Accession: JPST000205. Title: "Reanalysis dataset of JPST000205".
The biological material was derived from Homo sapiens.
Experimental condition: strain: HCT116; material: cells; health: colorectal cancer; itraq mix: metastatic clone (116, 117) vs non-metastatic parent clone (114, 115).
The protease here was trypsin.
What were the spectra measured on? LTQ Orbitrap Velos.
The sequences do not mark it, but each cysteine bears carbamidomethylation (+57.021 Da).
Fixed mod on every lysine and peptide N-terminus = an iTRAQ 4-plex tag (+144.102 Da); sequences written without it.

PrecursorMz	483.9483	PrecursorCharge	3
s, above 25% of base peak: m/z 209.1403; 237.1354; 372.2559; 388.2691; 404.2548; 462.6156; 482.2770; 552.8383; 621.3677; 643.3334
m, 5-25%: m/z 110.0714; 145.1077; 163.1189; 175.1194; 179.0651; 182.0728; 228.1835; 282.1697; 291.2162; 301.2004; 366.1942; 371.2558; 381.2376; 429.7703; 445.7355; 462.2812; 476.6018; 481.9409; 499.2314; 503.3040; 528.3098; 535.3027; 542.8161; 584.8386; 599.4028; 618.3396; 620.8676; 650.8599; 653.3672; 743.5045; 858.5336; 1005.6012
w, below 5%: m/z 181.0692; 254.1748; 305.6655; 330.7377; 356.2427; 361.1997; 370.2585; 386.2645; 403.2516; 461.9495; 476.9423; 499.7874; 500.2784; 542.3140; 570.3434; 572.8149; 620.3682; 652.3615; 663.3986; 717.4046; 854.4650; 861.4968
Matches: {"HVFDM[Oxidation]KPK": "firm, 99%"}
Modifications: oxidation on M5; Elemental formula: C58[13C]9H108N15[15N]3O15S; Error: +3.8 ppm; Matched intensity: 55%; From protein: GTP-binding protein 4 (GTPBP4, Q9BZE4); Protein positions: 612-619; Precursor neutral mass: 1448.823 Da; Stretches of unproven order: none
Fragment ions: 291.2162 = y1; 388.2691 = y2; 330.7377 = y3 2+; 404.2548 = y4 2+; 535.3027 = y6 2+; 584.8386 = y7 2+; 282.1697 = b1; 381.2376 = b2; 528.3098 = b3; 643.3334 = b4; 370.2585 = y2-H2O; 743.5045 = y4-CH4SO; 372.2559 = y4-CH4SO 2+; 858.5336 = y5-CH4SO; 1005.6012 = y6-CH4SO; 503.3040 = y6-CH4SO 2+; 552.8383 = y7-CH4SO 2+; 254.1748 = a1; 462.6156 = p-CH4SO 3+; 110.0714 = Imm-H; 145.1077 = intact tag